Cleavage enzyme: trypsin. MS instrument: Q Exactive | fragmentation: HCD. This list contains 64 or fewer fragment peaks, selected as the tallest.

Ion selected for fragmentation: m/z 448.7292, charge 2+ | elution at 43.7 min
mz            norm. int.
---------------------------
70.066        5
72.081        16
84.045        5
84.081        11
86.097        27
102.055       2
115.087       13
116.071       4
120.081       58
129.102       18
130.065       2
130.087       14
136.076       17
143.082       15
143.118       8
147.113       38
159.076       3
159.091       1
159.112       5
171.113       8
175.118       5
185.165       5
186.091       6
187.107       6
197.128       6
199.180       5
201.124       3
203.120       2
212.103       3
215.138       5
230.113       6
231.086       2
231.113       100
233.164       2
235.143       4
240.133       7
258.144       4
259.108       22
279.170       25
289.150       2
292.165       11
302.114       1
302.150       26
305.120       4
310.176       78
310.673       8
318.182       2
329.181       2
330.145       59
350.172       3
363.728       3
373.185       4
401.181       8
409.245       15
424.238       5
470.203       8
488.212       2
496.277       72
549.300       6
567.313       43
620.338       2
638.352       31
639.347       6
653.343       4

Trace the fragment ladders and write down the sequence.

The neutral mass is 895.444 Da for the 2+ precursor at m/z 448.7292.

In the y series, reading runs from the C-terminus and begins at water plus a proton (19.018):
y1 147.113: +128.095 = K
y2 310.176: +163.063 = Y
y3 409.245: +99.069 = V
y4 496.277: +87.032 = S
y5 567.313: +71.036 = A
y6 638.352: +71.039 = A
From the last y ion to the whole peptide (MH+): 258.10 = possibly E + E

Starting from a proton (1.007), the b series reads from the N-terminus:
b2 259.108: +258.101 = possibly E + E
b3 330.145: +71.037 = A
b4 401.181: +71.036 = A
b5 488.212: +87.031 = S
Delta (MH+ - H2O - last b): 390.23 = unidentified residues

Together the steps give [gap 258.101]AASVYK, with each open stretch written as its mass.

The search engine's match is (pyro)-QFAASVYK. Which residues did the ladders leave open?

258.101 Da is (pyro)-QF, whose residues add up to 258.100.
Its calculated mass is 895.444 Da, and the precursor gives 895.444.

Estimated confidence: 99%
Fragment matches:
| m/z | ion |
|---|---|
| 72.081 | Imm-V |
| 84.045 | a1 |
| 84.081 | Imm-K-NH3 |
| 115.087 | int. AA-CO |
| 120.081 | Imm-F |
| 129.102 | y1-H2O |
| 130.087 | y1-NH3 |
| 136.076 | Imm-Y |
| 143.082 | int. AA |
| 147.113 | y1 |
| 159.076 | int. AS |
| 159.112 | int. SV-CO |
| 187.107 | int. SV |
| 212.103 | int. AAS-H2O |
| 230.113 | int. AAS |
| 231.113 | a2 |
| 240.133 | int. ASV-H2O |
| 258.144 | int. ASV |
| 259.108 | b2 |
| 292.165 | y2-H2O |
| 302.150 | a3 |
| 310.176 | y2 |
| 310.673 | y6-H2O 2+ |
| 329.181 | int. AASV |
| 330.145 | b3 |
| 350.172 | int. SVY |
| 373.185 | a4 |
| 401.181 | b4 |
| 409.245 | y3 |
| 470.203 | b5-H2O |
| 488.212 | b5 |
| 496.277 | y4 |
| 549.300 | y5-H2O |
| 567.313 | y5 |
| 620.338 | y6-H2O |
| 638.352 | y6 |